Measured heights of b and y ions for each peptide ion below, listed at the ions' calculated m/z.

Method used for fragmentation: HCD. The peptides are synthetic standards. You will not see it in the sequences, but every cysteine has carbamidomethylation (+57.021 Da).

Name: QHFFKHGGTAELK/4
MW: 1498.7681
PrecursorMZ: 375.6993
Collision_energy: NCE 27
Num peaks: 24
130.602 1 y2++
147.113 84 y1
230.642 7 y4++
260.197 100 y2
266.125 6 b2
281.166 2 y5++
313.824 1 b8+++
363.201 1 y10+++
389.239 34 y3
406.717 18 y8++
412.224 3 y11+++
413.193 5 b3
457.910 8 y12+++
460.277 45 y4
470.233 5 b8++
470.764 4 y9++
520.757 3 b9++
556.275 2 b10++
561.324 10 y5
617.833 11 y11++
618.346 12 y6
675.367 18 y7
812.426 8 y8
940.521 1 y9

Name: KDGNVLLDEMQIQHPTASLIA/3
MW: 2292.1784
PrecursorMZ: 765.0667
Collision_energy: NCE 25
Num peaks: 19
203.139 22 y2
492.753 1 b9++
514.262 2 b5
558.274 2 b10++
622.303 6 b11++
627.346 2 b6
678.845 4 b12++
740.430 2 b7
742.874 5 b13++
811.404 5 b14++
855.457 2 b8
910.454 2 b16++
937.510 2 y9
945.973 8 b17++
984.500 3 b9
989.489 37 b18++
1046.031 100 b19++
1102.573 6 b20++
1115.540 1 b10

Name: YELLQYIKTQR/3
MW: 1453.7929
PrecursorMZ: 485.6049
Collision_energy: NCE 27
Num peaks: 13
175.119 3 y1
293.113 28 b2
404.225 6 y3
404.737 5 y6++
406.197 2 b3
468.767 14 y7++
525.309 29 y8++
532.320 10 y4
581.851 100 y9++
645.404 6 y5
646.372 49 y10++
808.468 11 y6
936.526 6 y7

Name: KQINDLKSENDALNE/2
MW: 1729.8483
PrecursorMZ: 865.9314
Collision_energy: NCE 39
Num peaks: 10
148.060 54 y1
257.161 74 b2
262.103 100 y2
370.245 69 b3
484.288 20 b4
528.788 26 b9++
599.315 83 b5
643.323 27 b11++
712.399 70 b6
840.494 34 b7

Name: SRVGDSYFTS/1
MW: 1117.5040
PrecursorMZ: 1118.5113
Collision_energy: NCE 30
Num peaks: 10
244.140 7 b2
343.209 2 b3
400.230 3 b4
515.257 100 b5
602.289 6 b6
765.353 3 b7
875.378 2 y8
912.421 3 b8
1013.469 10 b9
1031.479 22 y9

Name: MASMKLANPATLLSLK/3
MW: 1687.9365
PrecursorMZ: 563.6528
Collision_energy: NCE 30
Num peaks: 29
147.113 13 y1
203.085 41 b2
260.197 12 y2
290.117 7 b3
347.229 25 y3
367.190 1 b7++
421.157 2 b4
421.771 62 y8++
424.212 5 b8++
460.313 18 y4
472.738 8 b9++
508.257 1 b10++
549.252 2 b5
558.781 2 b11++
573.397 19 y5
634.900 17 y12++
662.336 7 b6
674.445 100 y6
700.421 7 y13++
733.374 17 b7
743.937 49 y14++
745.482 25 y7
779.455 47 y15++
842.535 90 y8
847.416 50 b8
956.578 14 y9
1027.615 24 y10
1140.699 19 y11
1268.794 2 y12

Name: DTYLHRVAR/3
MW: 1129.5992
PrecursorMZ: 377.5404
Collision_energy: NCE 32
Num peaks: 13
175.119 17 y1
217.082 6 b2
246.156 3 y2
251.166 9 y4++
319.696 54 y5++
345.224 10 y3
376.238 89 y6++
380.145 1 b3
457.770 100 y7++
501.326 1 y4
508.293 12 y8++
638.385 1 y5
751.469 1 y6

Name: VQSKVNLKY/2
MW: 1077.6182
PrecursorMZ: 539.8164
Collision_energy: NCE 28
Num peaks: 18
182.081 27 y1
228.134 58 b2
310.176 20 y2
315.166 6 b3
423.260 4 y3
426.253 6 y7++
443.261 2 b4
449.279 28 b8++
490.282 24 y8++
537.303 7 y4
542.330 25 b5
636.372 11 y5
656.373 9 b6
764.466 10 y6
769.457 43 b7
851.499 100 y7
897.552 3 b8
979.557 7 y8

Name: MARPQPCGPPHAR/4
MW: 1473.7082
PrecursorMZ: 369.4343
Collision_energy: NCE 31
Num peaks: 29
175.119 23 y1
180.097 1 b3++
192.111 3 y3++
203.085 2 b2
212.119 1 y6+++
228.623 1 b4++
240.638 8 y4++
246.156 19 y2
289.164 26 y5++
292.652 5 b5++
297.813 8 y8+++
317.675 8 y6++
341.179 1 b6++
359.186 8 b3
372.850 1 y10+++
383.215 27 y3
397.690 9 y7++
424.884 2 y11+++
446.216 17 y8++
448.563 10 y12+++
449.705 3 b8++
456.239 2 b4
480.268 100 y4
546.758 2 b10++
577.320 33 y5
584.297 15 b5
634.342 52 y6
794.373 19 y7
891.425 6 y8